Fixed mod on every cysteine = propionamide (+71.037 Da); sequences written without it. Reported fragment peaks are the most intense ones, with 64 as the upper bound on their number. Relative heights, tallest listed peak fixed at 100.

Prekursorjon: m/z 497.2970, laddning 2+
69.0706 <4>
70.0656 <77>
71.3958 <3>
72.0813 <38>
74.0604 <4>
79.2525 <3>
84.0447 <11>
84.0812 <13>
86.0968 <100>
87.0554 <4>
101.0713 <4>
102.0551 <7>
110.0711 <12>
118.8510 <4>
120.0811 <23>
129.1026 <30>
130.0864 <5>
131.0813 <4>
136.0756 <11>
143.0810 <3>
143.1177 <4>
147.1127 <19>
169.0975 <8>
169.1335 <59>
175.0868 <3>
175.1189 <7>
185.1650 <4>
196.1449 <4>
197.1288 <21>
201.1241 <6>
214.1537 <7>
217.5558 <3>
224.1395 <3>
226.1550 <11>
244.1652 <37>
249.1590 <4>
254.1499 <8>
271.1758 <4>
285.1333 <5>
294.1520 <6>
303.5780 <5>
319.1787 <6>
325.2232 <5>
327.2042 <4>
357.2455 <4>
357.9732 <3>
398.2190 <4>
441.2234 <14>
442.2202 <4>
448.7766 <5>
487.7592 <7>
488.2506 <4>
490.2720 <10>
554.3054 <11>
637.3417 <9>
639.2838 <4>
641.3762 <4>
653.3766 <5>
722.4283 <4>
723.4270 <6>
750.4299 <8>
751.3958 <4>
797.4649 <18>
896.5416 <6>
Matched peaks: [(147.1127, "y1"), (244.1652, "y2"), (357.2455, "y3"), (641.3762, "y5"), (797.4649, "y7"), (896.5416, "y8"), (448.7766, "y8^2"), (197.1288, "b2"), (254.1499, "b3"), (490.2720, "b5"), (637.3417, "b6"), (319.1787, "b6^2"), (750.4299, "b7"), (129.1026, "y1-H2O"), (130.0864, "y1-NH3"), (723.4270, "y6-NH3"), (169.1335, "a2"), (226.1550, "a3"), (285.1333, "int HF"), (398.2190, "int HFL"), (441.2234, "int GVHF"), (70.0656, "imm(P)"), (72.0813, "imm(V)"), (84.0812, "imm(K-NH3)"), (86.0968, "imm(L/I)"), (110.0711, "imm(H)"), (120.0811, "imm(F)")]
Call: PVGVHFLPK
Est. probability: 99%
Modifications: none
Molecular formula: C49H76N12O10
Mass error: -1.3 ppm
Share of listed intensity explained: 75%
Bond coverage: 8 of 8
From protein: Adenosylhomocysteinase (AHCY, Q3MHL4)
Residues: 380-388
Taxon: Bos taurus
Stretches of unproven order: none

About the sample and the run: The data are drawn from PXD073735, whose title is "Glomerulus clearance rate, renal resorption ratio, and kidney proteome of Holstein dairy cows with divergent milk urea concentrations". The material is from Bos taurus. Experimental condition: strain: German Holstein; material: kidney cortex and medulla; medium: total mixed ration, 15% crude protein. The proteins were cleaved with trypsin. Run on Q Exactive HF.